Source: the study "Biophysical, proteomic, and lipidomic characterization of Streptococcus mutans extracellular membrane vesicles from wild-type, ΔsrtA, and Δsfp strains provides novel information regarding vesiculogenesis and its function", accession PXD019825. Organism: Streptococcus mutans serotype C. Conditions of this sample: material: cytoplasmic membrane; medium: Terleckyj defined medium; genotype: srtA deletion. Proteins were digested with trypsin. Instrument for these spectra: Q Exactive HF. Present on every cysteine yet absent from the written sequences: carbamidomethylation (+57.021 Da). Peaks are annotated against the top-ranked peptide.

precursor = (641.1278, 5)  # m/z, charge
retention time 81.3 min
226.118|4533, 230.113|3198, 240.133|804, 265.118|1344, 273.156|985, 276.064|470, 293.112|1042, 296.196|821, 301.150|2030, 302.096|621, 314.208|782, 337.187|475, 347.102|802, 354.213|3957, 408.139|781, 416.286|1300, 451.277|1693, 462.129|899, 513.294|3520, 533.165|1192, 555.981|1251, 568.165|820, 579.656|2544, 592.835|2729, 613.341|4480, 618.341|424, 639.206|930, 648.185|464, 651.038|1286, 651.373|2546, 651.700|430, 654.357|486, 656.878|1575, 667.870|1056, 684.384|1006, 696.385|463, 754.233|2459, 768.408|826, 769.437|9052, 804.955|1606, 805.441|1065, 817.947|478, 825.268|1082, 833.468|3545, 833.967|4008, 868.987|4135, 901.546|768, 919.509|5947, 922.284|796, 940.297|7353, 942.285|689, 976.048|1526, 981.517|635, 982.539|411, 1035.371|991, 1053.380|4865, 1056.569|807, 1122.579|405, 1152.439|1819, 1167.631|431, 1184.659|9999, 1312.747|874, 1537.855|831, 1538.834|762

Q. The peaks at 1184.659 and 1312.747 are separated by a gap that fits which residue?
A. The spacing of 128.088 matches lysine (K), whose residue mass is 128.095.

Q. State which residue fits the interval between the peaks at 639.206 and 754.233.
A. The match is aspartate (D): gap 115.027, residue mass 115.027.

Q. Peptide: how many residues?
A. It has 30 residues.

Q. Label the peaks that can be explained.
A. y4 416.286, y8 901.546, y8²⁺ 451.277, y11 +PGE 1184.659, y11²⁺ 592.835, y12 +K 1312.747, y12²⁺ 656.878, y14 +PQ 1537.855, y14²⁺ 769.437, y14³⁺ 513.294, y15²⁺ +A 804.955, y16²⁺ +G 833.468, y16³⁺ 555.981, y17²⁺ +A 868.987, y17³⁺ 579.656, y18²⁺ +T 919.509, y18³⁺ 613.341, y19²⁺ +I 976.048, y19³⁺ 651.038, b2 +YE 293.112, b3 +D 408.139, b4 +C 568.165, b5 +A 639.206, b6 +D 754.233, b7 +A 825.268, b8 +D 940.297, b9 +L 1053.380, b10 +V 1152.439, y11-NH3 1167.631, b8-H2O 922.284, b9-H2O 1035.371, a2 265.118, internal PQ 226.118, internal TAG 230.113, internal DC 276.064, internal VIT-H2O 296.196, internal TAGA 301.150, internal DAD 302.096, internal VIT 314.208, internal DCA 347.102, internal PQK 354.213, internal DCAD 462.129, internal PGETRL 654.357, y19³⁺ iso1 651.373, y16²⁺ iso1 833.967

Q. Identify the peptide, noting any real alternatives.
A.
1. YEDCADADLVVITAGAPQKPGETRLDLVGK, 99%

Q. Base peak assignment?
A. The peak at m/z 1184.659 is y11: the last 11 residues (PGETRLDLVGK), charge 1+.

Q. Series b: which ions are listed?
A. b2, b3, b4, b5, b6, b7, b8, b9 and b10.

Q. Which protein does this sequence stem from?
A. L-lactate dehydrogenase (ldh, P26283), residues 71 to 100.